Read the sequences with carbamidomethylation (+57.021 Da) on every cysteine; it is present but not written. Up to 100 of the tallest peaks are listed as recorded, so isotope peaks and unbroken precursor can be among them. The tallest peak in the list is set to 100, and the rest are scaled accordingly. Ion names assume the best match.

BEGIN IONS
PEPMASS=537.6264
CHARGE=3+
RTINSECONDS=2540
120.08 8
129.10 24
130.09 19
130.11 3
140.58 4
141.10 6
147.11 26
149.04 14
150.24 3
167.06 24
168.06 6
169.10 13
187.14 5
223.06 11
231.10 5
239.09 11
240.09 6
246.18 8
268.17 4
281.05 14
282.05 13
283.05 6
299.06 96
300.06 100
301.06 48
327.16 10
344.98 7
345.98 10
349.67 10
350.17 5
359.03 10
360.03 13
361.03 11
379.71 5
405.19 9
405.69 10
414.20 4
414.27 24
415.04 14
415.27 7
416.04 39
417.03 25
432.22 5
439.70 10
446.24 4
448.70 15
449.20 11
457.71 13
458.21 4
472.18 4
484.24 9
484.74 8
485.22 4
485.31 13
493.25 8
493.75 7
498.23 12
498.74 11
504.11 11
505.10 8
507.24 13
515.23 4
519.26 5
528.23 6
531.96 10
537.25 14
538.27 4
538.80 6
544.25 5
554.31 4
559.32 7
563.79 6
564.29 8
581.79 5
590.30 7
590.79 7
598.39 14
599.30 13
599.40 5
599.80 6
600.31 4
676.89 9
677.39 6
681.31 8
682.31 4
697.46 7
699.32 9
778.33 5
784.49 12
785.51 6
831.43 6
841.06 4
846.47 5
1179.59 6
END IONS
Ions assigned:
147.11  y1
414.27  y4
129.10  y1-H2O
130.09  y1-NH3
448.70  b7-H2O 2+
598.39  y6
599.30  b10 2+
507.24  b8 2+
485.31  y5
457.71  b7 2+
784.49  y8
498.23  b8-H2O 2+
449.20  b7-H2O 2+ M+1
498.74  b8-H2O 2+ M+1
531.96  parent-NH3 3+
676.89  y12 2+
699.32  b5
405.19  b6-H2O 2+
246.18  y2
681.31  b5-H2O
120.08  immonium F
564.29  b9 2+ M+1
415.27  y4 M+1
697.46  y7
590.79  b10-NH3 2+
590.30  b10-H2O 2+
563.79  b9 2+
1179.59  b10-H2O
599.80  b10 2+ M+1
677.39  y12 2+ M+1
599.40  y6 M+1
231.10  a2
544.25  b4-H2O
682.31  b5-H2O M+1
268.17  int(PAV)
458.21  b7 2+ M+1
600.31  b10 2+ M+2
414.20  b6 2+
130.11  y1-H2O M+1
Best candidate: EEFRHQSVIAPAVK
Est. probability: 99%
Mods: none
Calculated mass: 1609.8576 Da
Precursor mass error: -0.2 ppm
Matched intensity: 35%
Bonds covered: 9 of 13
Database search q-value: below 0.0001
Protein: 3-dehydroquinate dehydratase (aroQ, A0ABM5LYN1)
Location: 108-121

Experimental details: This sample is of Bacillus atrophaeus ATCC 9372 origin. Conditions of this sample: strain: ATCC 9372; material: spores; extract: SDS-PAGE single band, trypsin digest. Enzyme used for proteolysis: trypsin. The instrument was Q Exactive HF.